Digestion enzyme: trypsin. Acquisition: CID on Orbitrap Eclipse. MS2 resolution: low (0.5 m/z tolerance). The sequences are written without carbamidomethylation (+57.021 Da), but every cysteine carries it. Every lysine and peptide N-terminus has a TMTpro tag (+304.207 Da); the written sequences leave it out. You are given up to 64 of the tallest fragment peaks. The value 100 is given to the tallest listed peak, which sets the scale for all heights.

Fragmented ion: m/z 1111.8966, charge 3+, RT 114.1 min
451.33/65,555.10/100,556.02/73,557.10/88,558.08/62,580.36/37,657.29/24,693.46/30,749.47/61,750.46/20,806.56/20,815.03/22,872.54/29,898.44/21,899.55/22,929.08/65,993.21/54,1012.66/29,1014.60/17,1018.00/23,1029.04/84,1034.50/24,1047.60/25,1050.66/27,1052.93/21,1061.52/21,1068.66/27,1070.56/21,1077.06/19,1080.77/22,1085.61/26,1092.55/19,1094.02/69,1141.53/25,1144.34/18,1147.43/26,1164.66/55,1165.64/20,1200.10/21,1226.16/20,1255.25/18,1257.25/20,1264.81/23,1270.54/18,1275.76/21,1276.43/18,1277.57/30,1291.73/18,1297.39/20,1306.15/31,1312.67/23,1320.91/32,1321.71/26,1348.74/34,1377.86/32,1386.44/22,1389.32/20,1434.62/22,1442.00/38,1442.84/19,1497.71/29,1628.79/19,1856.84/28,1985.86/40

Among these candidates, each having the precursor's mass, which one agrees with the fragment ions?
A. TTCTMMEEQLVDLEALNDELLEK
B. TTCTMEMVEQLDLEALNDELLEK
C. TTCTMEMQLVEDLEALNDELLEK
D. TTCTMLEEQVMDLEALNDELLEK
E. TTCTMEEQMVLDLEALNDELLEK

D: TTCTMLEEQVMDLEALNDELLEK. b and y ions with a match: 12 for A, 12 for B, 12 for C, 16 for D and 12 for E.

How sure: confident
Peak identities:
- b15++, 1029.04
- b13++, 929.08
- y1, 451.33
- b10++, 749.47
- y7, 1164.66
- b14++, 993.21
- b14, 1985.86
- b22++, 1442.00
- y2, 580.36
- y9, 1348.74
- b21++, 1377.86
- b20++, 1320.91
- y8, 1277.57
- y3, 693.46
- b10, 1497.71
- b12++, 872.54
- b13, 1856.84
- y6, 1050.66
- b16++, 1085.61
- b7, 1141.53
- b19++, 1264.81
- b11++, 815.03
- b5, 899.55
- b18++, 1200.10
- y7 isotope, 1165.64
- y4, 806.56
- b11, 1628.79
- b8, 1270.54